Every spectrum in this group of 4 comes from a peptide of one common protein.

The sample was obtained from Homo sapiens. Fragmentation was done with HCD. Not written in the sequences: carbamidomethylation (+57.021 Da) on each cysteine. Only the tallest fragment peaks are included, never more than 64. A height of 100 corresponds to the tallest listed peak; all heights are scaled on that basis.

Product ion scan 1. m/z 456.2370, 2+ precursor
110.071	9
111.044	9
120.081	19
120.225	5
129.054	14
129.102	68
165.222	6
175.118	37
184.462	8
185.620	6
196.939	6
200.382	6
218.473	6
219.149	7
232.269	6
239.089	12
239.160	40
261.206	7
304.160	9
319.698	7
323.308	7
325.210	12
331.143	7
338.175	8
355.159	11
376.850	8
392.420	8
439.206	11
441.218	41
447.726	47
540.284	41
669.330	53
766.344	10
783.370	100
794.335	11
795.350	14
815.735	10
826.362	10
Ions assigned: 110.071 [imm H] | 175.118 [y1] | 304.160 [y2] | 355.159 [b3-NH3] | 441.218 [y3] | 447.726 [prec-NH3^2] | 540.284 [y4] | 669.330 [y5] | 766.344 [y6-NH3] | 783.370 [y6]
Best candidate: KNEVHER
Confidence: confident, 99%

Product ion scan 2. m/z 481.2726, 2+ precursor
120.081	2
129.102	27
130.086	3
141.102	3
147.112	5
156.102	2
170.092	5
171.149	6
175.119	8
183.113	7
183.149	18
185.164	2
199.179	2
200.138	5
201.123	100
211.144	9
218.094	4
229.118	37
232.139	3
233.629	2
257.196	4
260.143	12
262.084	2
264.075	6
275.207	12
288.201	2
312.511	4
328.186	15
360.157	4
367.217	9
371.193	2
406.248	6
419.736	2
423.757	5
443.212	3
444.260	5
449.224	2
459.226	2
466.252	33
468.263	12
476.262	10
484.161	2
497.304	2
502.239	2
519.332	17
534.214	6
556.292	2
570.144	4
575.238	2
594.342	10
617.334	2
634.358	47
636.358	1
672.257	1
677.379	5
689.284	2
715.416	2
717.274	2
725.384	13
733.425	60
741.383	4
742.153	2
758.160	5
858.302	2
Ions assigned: 129.102 [y1-H2O] | 130.086 [y1-NH3] | 147.112 [y1] | 201.123 [a2] | 229.118 [b2] | 257.196 [y2-H2O] | 260.143 [int(MK)] | 275.207 [y2] | 328.186 [b3] | 360.157 [int(DLM)] | 367.217 [y6^2] | 406.248 [y3] | 423.757 [y7^2] | 443.212 [b4] | 459.226 [int(VDLM)] | 519.332 [y4] | 556.292 [b5] | 617.334 [y5-NH3] | 634.358 [y5] | 715.416 [y6-H2O] | 733.425 [y6]
Best candidate: DLVDLMKK
Confidence: confident, 99%

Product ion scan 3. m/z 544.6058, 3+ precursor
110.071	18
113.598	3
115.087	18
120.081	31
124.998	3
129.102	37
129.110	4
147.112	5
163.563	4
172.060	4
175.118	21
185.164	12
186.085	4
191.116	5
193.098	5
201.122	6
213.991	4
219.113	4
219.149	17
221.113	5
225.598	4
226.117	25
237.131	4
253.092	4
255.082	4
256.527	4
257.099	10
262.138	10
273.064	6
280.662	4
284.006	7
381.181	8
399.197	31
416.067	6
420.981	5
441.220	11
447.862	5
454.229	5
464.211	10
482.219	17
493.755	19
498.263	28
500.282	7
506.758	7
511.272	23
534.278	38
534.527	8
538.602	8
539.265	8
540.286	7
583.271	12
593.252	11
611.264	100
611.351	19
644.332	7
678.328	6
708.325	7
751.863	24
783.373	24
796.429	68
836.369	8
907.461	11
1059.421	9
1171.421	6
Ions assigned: 110.071 [imm H] | 129.102 [y1-H2O] | 147.112 [y1] | 186.085 [int(QG)] | 226.117 [int(PQ)] | 253.092 [int(HD)] | 262.138 [y2] | 381.181 [b4] | 399.197 [y3] | 454.229 [y8-NH3^2] | 464.211 [b5-H2O] | 482.219 [b5] | 498.263 [y4] | 511.272 [y9^2] | 538.602 [prec-H2O^3] | 583.271 [a6] | 593.252 [b6-H2O] | 611.264 [b6] | 611.351 [y5] | 708.325 [b7] | 796.429 [y7] | 836.369 [b8] | 907.461 [y8-NH3]
Best candidate: PPDATEPQGQLVHDK
Confidence: confident, 99%

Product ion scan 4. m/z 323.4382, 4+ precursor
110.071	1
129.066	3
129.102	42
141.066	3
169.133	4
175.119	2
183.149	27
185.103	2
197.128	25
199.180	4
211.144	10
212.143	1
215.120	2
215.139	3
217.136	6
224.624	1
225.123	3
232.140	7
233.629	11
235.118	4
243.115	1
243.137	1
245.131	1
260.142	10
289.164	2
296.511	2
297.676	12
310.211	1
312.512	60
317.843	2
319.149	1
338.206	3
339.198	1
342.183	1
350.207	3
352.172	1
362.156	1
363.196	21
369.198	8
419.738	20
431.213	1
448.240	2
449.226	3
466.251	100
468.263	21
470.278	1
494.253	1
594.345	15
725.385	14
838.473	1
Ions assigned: 110.071 [imm H] | 175.119 [y1] | 183.149 [int(LP-CO)] | 185.103 [y3^2] | 211.144 [int(LP)] | 215.139 [a2] | 217.136 [int(IM-CO)] | 225.123 [b2-H2O] | 232.140 [y2] | 233.629 [y4^2] | 235.118 [int(PH)] | 245.131 [int(IM)] | 260.142 [int(MK)] | 289.164 [y5-NH3^2] | 297.676 [y5^2] | 312.512 [y8^3] | 338.206 [b3-H2O] | 342.183 [int(PIM)] | 350.207 [y9^3] | 352.172 [y3-NH3] | 363.196 [y6^2] | 369.198 [y3] | 419.738 [y7^2] | 448.240 [y4-H2O] | 449.226 [y4-NH3] | 466.251 [y4] | 468.263 [y8^2] | 470.278 [int(PIMK)] | 494.253 [int(MKPH)] | 594.345 [y5] | 725.385 [y6] | 838.473 [y7]
Best candidate: ELLPIMKPHGR
Confidence: confident, 99%

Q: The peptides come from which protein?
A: Carbonyl reductase [NADPH] 3 (CBR3, O75828).

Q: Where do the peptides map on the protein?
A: ELLPIMKPHGR (124-134), DLVDLMKK (167-174), KNEVHER (180-186), PPDATEPQGQLVHDK (258-272).

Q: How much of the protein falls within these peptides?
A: Together they cover 41 out of 277 residues (15%).